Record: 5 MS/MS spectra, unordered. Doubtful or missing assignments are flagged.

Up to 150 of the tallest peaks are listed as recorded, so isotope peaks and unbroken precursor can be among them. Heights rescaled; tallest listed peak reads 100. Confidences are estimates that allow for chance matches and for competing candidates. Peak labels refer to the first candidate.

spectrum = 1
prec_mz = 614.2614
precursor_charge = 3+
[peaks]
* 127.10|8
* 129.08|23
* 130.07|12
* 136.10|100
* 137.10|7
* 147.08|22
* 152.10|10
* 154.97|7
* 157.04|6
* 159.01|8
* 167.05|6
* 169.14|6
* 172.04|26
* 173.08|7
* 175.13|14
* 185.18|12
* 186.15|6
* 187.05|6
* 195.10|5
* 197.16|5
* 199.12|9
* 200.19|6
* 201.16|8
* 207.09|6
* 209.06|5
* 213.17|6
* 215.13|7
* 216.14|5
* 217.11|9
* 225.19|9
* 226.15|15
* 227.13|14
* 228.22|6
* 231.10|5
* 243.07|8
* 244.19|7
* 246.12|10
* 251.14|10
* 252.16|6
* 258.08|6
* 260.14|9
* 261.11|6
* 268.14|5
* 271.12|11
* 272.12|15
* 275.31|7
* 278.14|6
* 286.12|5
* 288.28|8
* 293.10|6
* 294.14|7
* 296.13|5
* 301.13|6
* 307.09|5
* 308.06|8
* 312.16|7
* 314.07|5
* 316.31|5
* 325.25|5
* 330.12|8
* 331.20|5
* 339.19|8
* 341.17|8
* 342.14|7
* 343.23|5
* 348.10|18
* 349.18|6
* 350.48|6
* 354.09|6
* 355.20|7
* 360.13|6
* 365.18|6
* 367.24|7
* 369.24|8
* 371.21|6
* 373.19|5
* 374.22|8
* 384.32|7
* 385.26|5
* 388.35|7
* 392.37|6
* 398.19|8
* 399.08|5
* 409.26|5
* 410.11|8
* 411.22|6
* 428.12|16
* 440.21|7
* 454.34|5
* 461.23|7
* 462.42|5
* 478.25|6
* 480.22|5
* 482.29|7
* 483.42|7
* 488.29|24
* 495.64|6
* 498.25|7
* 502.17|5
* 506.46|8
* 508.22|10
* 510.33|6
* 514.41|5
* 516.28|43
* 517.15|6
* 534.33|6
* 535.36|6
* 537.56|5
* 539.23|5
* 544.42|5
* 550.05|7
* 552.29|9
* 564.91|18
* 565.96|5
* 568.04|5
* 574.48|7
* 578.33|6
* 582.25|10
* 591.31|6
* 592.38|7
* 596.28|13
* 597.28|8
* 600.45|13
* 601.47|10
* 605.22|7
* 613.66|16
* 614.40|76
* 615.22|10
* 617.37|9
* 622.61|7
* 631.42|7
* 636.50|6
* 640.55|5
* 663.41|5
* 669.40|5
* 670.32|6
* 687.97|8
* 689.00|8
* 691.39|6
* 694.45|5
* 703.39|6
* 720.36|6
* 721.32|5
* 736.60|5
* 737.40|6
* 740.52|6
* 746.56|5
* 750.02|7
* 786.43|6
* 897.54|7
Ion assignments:
147.08: y1
260.14: y2
374.22: y3
600.45: y5
172.04: b2
271.12: b3
136.10: b3(2+)
129.08: y1-18
243.07: a3 or y2-17
Match: GNVLASHS[+79.9663]PMS[+79.9663]PENIK (prob. 0.90); else GNVLAS[+79.9663]HSPMS[+79.9663]PENIK (prob. 0.05)
Same sequence; the site is what is uncertain.

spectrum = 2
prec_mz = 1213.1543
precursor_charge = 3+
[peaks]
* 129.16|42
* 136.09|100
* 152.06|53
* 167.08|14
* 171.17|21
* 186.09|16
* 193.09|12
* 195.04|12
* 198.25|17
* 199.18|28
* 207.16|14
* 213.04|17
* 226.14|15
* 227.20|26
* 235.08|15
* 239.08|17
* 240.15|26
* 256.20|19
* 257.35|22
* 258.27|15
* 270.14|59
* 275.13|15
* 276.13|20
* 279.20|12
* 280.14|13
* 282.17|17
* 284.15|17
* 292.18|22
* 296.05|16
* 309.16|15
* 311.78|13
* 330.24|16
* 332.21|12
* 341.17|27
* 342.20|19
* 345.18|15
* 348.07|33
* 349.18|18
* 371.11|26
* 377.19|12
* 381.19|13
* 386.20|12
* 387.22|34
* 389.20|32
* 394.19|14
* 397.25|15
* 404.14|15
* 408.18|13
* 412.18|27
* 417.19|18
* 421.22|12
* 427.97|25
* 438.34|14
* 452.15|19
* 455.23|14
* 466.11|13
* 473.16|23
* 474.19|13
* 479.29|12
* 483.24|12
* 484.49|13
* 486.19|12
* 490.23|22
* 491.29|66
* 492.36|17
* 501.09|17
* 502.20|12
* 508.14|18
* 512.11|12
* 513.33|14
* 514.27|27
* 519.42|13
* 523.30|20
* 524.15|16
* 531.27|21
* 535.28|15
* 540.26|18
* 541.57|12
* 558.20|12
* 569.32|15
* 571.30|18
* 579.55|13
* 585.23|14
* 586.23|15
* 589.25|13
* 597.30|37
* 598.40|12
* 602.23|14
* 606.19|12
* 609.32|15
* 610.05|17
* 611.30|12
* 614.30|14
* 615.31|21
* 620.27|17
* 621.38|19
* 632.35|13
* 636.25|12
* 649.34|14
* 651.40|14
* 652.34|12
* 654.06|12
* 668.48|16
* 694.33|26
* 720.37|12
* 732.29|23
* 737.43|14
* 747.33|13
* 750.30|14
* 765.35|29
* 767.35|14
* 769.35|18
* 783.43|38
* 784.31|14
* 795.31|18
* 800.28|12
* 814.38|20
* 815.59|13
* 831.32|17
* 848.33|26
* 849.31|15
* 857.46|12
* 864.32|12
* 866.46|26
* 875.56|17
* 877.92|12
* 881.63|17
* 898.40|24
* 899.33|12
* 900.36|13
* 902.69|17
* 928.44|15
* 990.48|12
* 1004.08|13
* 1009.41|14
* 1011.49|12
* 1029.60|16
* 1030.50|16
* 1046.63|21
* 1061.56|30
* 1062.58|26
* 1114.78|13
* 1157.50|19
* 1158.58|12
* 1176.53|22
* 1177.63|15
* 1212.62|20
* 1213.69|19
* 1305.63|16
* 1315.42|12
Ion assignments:
276.13: y2
491.29: y4
620.27: y5
783.43: y6
898.40: y7
1061.56: y8
1176.53: y9
1305.63: y10
199.18: b2
256.20: b3
632.35: b6
795.31: b7
866.46: b8
1157.50: b10
129.16: y1-18
387.22: y3-17
614.30: b6-18
615.31: b6-17
1011.49: b9-18
171.17: a2
136.09: Imm-Y
492.36: y4 M+1
784.31: y6 M+1
899.33: y7 M+1
1158.58: b10 M+1
1177.63: y9 M+1
Match: TPGDFNYAYQKPENAAGS[+79.9663]PDEEDYDYESQEK (prob. 0.99)

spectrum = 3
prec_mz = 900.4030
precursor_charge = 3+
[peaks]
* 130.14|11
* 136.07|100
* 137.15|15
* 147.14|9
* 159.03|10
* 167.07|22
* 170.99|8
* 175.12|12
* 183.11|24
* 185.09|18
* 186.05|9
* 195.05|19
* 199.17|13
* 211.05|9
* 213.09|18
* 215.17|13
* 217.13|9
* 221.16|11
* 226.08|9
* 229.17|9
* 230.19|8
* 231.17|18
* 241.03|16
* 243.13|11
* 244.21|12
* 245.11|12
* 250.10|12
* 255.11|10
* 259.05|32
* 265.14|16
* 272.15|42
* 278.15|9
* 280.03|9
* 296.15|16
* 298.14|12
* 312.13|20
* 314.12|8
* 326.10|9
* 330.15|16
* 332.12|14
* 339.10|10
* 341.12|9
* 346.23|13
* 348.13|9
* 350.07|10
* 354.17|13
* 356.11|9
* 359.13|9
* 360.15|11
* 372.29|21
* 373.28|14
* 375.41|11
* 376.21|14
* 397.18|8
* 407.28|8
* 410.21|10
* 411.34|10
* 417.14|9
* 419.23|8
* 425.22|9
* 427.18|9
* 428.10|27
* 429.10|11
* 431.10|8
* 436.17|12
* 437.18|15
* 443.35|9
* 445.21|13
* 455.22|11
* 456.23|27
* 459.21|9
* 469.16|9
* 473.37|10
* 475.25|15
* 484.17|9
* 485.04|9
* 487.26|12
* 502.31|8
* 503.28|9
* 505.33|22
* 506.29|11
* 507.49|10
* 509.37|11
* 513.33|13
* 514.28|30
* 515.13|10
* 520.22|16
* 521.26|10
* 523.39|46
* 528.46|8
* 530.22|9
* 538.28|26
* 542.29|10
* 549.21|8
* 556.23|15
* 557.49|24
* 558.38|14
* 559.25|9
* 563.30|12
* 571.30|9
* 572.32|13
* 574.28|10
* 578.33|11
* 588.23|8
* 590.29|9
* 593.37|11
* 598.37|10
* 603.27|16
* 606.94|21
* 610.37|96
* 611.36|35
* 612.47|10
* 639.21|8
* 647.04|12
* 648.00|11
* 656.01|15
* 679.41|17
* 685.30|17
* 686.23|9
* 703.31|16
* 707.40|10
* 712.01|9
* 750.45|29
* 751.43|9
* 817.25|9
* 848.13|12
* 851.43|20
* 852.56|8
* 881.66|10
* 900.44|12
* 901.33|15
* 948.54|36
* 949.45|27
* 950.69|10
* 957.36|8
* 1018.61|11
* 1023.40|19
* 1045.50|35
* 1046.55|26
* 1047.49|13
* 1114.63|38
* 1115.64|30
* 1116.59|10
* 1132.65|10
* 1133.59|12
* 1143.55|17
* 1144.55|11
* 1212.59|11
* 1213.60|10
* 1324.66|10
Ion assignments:
175.12: y1
272.15: y2
359.13: y3
456.23: y4
513.33: y5
610.37: y6
656.01: y12(2+)
259.05: b2
372.29: b3
574.28: b5
1045.50: b18(2+)
679.41: y7-98
750.45: y8-98
851.43: y9-98
948.54: y10-98
354.17: b3-18
455.22: b4-18
556.23: b5-18
703.31: b6-18 or y13-18(2+)
949.45: y9 or b8
611.36: y6 M+1
751.43: y8-98 M+1
852.56: y9-98 M+1
Match: EEITTFIDETPLPS[+79.9663]PTAS[+79.9663]PGPSPR (prob. 0.75); else EEITTFIDET[+79.9663]PLPSPTAS[+79.9663]PGPSPR (prob. 0.20)
Same sequence; the site is what is uncertain.

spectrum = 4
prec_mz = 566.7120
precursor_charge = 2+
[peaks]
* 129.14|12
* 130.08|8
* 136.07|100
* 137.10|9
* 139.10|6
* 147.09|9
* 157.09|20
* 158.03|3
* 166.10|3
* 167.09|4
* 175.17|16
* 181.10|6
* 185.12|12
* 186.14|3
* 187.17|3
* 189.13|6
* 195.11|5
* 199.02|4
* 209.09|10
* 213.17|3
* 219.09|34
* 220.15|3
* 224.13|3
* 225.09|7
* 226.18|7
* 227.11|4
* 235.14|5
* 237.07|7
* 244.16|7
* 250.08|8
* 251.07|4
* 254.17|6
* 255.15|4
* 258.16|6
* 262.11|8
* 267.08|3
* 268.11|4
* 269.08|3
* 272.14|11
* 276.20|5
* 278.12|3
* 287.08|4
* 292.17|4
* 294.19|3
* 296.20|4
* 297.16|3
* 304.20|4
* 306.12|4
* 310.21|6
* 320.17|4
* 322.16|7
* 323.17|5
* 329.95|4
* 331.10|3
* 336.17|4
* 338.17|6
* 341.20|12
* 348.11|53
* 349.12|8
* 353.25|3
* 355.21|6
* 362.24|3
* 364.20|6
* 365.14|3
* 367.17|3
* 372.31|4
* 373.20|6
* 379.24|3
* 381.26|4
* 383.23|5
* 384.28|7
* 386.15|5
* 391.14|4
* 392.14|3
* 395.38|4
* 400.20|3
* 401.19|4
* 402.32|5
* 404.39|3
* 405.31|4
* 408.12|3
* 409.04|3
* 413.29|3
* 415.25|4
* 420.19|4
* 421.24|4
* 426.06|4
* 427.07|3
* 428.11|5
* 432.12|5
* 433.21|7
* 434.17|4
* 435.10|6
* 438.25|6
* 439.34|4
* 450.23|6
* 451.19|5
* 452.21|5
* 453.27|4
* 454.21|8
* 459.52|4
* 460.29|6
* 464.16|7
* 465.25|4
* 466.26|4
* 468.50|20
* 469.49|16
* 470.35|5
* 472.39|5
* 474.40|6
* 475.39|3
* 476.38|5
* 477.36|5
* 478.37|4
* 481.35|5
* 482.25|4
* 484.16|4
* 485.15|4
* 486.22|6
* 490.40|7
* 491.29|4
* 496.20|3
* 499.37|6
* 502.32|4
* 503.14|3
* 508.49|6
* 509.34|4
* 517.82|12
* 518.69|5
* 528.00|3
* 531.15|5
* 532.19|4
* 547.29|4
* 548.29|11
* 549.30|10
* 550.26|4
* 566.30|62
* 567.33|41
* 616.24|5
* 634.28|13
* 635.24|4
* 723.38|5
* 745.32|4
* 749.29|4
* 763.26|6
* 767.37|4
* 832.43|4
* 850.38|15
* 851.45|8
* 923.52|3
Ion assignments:
175.17: y1
262.11: y2
391.14: y3
185.12: b2
272.14: b3
401.19: b4
634.28: y6-98
850.38: y8-98
167.09: b2-18
254.17: b3-18
157.09: a2 or y1-18
517.82: precursor-98(2+)
635.24: y6-98 M+1
851.45: y8-98 M+1
Match: SPSESSS[+79.9663]ESR (prob. 0.40); else SPSESS[+79.9663]SESR (prob. 0.30); else SPSES[+79.9663]SSESR (prob. 0.25)
Same sequence; the site is what is uncertain.

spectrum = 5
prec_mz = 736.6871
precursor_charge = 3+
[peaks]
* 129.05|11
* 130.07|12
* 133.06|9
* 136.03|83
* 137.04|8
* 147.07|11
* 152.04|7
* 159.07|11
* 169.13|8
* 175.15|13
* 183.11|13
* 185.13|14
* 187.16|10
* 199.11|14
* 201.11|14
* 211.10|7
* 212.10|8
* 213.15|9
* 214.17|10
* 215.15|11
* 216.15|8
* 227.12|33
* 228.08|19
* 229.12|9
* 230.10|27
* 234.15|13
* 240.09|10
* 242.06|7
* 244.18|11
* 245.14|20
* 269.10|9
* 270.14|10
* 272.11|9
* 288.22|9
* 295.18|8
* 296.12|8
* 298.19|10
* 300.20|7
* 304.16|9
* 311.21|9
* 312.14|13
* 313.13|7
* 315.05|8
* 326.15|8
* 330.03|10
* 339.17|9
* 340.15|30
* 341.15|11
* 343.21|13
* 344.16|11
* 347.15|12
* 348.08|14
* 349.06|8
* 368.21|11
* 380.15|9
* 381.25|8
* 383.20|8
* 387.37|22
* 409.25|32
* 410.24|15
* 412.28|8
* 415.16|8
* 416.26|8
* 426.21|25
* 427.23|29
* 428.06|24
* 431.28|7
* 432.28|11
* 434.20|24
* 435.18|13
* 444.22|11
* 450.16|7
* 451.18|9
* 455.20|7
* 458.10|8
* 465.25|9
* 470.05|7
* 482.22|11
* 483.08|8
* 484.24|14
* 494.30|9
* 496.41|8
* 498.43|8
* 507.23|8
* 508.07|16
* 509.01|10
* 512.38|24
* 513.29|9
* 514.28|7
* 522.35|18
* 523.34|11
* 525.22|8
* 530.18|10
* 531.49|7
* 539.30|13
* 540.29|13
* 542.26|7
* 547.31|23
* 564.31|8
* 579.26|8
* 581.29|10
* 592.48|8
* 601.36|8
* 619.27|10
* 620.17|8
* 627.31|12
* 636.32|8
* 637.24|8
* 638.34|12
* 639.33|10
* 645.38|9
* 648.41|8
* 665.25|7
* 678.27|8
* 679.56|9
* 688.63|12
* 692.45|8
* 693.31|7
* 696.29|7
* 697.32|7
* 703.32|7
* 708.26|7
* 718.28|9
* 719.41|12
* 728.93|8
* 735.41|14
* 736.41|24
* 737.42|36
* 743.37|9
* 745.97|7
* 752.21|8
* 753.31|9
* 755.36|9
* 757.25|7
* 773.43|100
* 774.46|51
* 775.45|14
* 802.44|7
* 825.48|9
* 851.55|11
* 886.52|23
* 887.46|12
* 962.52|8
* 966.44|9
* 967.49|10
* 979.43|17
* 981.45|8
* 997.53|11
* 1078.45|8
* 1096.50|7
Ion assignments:
147.07: y1
234.15: y2
347.15: y3
434.20: y4
547.31: y5
773.43: y7
886.52: y8
679.56: y12(2+)
728.93: y13(2+)
340.15: b3
752.21: b7
966.44: b9
129.05: y1-18
130.07: y1-17
416.26: y4-18
242.06: b3-98
339.17: b4-98
426.21: b5-98
753.31: b8-98
1096.50: b11-98
774.46: y7 M+1
887.46: y8 M+1
Match: ATS[+79.9663]PSNNVDEVQIPEISLSK (prob. 0.75); else AT[+79.9663]SPSNNVDEVQIPEISLSK (prob. 0.15); else ATSPS[+79.9663]NNVDEVQIPEISLSK (prob. 0.05)
Same sequence; the site is what is uncertain.

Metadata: Organism: Mus musculus. MS/MS acquired on Orbitrap Fusion Lumos. Fragments were measured at unit resolution, so match them within 0.5 m/z.